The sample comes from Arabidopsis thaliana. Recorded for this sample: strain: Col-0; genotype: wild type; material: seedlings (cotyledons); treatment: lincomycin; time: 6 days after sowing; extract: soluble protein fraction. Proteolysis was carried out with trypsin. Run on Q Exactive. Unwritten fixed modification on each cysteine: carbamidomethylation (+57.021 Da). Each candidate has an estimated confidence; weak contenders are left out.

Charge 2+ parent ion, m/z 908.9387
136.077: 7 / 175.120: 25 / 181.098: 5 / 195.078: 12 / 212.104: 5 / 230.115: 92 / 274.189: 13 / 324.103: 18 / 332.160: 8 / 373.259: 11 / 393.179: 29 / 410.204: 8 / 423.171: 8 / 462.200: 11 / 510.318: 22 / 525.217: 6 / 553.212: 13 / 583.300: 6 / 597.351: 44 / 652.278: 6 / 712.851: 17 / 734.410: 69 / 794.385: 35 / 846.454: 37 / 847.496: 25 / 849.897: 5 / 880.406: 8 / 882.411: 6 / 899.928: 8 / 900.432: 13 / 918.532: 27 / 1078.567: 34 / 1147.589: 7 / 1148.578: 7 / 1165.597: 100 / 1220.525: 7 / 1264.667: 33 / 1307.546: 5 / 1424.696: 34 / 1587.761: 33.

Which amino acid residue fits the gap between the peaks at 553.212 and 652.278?
The residue mass of valine (V) is 99.068, which matches the gap of 99.066.

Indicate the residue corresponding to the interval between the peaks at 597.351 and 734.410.
Peak-to-peak difference 137.059; matches histidine (H), residue mass 137.059.

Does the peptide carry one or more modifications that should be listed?
No, there is none to report.

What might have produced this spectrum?
TQYCVSCAIHSHVVR [almost certain]

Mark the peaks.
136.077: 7 imm. Y / 175.120: 25 y1 / 181.098: 5 unknown / 195.078: 12 unknown / 212.104: 5 b2-18 / 230.115: 92 b2 / 274.189: 13 y2 / 324.103: 18 int YC / 332.160: 8 unknown / 373.259: 11 y3 / 393.179: 29 b3 / 410.204: 8 unknown / 423.171: 8 int YCV / 462.200: 11 unknown / 510.318: 22 y4 / 525.217: 6 a4 / 553.212: 13 b4 / 583.300: 6 y10^2 / 597.351: 44 y5 / 652.278: 6 b5 / 712.851: 17 y12^2 / 734.410: 69 y6 / 794.385: 35 y13^2 / 846.454: 37 unknown / 847.496: 25 y7 / 849.897: 5 y14-17^2 / 880.406: 8 unknown / 882.411: 6 unknown / 899.928: 8 precursor-18^2 / 900.432: 13 precursor-17^2 / 918.532: 27 y8 / 1078.567: 34 y9 / 1147.589: 7 y10-18 / 1148.578: 7 y10-17 / 1165.597: 100 y10 / 1220.525: 7 b10 / 1264.667: 33 y11 / 1307.546: 5 unknown / 1424.696: 34 y12 / 1587.761: 33 y13.

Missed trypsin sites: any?
It has none.